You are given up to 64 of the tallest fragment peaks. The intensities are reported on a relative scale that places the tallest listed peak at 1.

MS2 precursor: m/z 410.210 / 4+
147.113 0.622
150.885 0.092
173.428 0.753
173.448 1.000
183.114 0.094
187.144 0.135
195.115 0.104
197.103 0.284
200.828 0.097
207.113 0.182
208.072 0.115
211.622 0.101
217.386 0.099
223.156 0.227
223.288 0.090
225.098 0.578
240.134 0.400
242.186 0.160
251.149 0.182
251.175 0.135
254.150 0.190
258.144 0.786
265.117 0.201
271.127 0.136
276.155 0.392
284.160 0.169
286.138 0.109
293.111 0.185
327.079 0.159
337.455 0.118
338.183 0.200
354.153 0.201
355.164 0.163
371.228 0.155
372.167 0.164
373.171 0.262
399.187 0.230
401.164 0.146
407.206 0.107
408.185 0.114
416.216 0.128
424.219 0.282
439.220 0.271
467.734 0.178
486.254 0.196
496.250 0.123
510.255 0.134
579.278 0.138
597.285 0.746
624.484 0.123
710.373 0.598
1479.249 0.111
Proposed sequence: LKEDAFSHLSAYEK
How sure: very high
Modifications: none
Monoisotopic mass: 1636.8097 Da
Explained intensity: 43%
Bonds covered: 11 of 13
Protein: Acetyl-coenzyme A carboxylase carboxyl transferase subunit alpha (accA, Q187P7)
Species: Clostridioides difficile
Neutral mass: 1636.811 Da
Order taken from the database: L1-K2, A5-F6
Fragment assignments:
147.113,y(1)
242.186,b(2)
258.144,y(2)-H2O
276.155,y(2)
338.183,SHL internal
354.153,FSH-H2O internal
371.228,b(3)
372.167,FSH internal
373.171,KED internal
424.219,y(7) 2+
439.220,y(3)
467.734,y(8) 2+
486.254,b(4)
510.255,y(4)
579.278,y(5)-H2O
597.285,y(5)
710.373,y(6)

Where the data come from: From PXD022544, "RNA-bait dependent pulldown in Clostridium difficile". Sample organism: Clostridioides difficile 630. Conditions of this sample: strain: 630; material: cell lysate; extract: RNA-bait pull-down eluate (streptavidin beads). The peptides result from digestion with trypsin. The spectra come from Orbitrap Fusion, and fragmentation was by HCD.